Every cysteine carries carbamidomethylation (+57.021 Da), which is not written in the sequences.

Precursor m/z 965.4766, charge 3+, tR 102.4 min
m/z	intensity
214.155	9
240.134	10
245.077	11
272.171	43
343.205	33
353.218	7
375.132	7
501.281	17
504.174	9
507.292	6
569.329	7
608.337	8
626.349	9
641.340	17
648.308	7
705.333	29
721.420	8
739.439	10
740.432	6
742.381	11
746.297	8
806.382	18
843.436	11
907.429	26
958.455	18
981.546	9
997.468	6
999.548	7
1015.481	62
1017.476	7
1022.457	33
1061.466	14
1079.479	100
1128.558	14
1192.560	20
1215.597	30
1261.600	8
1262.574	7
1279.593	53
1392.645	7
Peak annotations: 272.171 is y2 +PR, 343.205 is y3 +A, 501.281 is y5 +GT, 648.308 is y6 +M(ox), 705.333 is y7 +G, 806.382 is y8 +T, 907.429 is y9 +T, 1022.457 is y10 +D, 1079.479 is y11 +G, 1192.560 is y12 +L, 1279.593 is y13 +S, 641.340 is y7-CH4SO, 742.381 is y8-CH4SO, 843.436 is y9-CH4SO, 958.455 is y10-CH4SO, 1015.481 is y11-CH4SO, 1061.466 is y11-H2O, 1128.558 is y12-CH4SO, 1215.597 is y13-CH4SO, 240.134 is b3-H2O, 353.218 is b4-H2O, 626.349 is b7-H2O, 739.439 is b8-H2O, 245.077 is int(DE), 375.132 is int(MGAD)
Peptide call: VASIATTLLEMGADEISLGDTTGM(ox)GTAPR (high)
Mods: oxidation on M24
Calculated monoisotopic mass: 2893.4049 Da
Mass error: +1.1 ppm
Share of listed intensity explained: 84%
Bonds covered: 11 of 28
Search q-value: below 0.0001
From protein: hydroxymethylglutaryl-CoA lyase (SMACR_04155, A0A8S8ZMD5)
Location: 253-281

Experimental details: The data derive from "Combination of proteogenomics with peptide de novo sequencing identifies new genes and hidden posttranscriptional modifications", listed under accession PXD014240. This sample is of Sordaria macrospora origin. Sample conditions: strain: R19027 (wild type); genotype: wild type; genome: PRJNA391581; material: mycelium; time: 7 days; medium: BMM liquid medium; method: trypsin digestion, pH 8. Digestion enzyme: trypsin.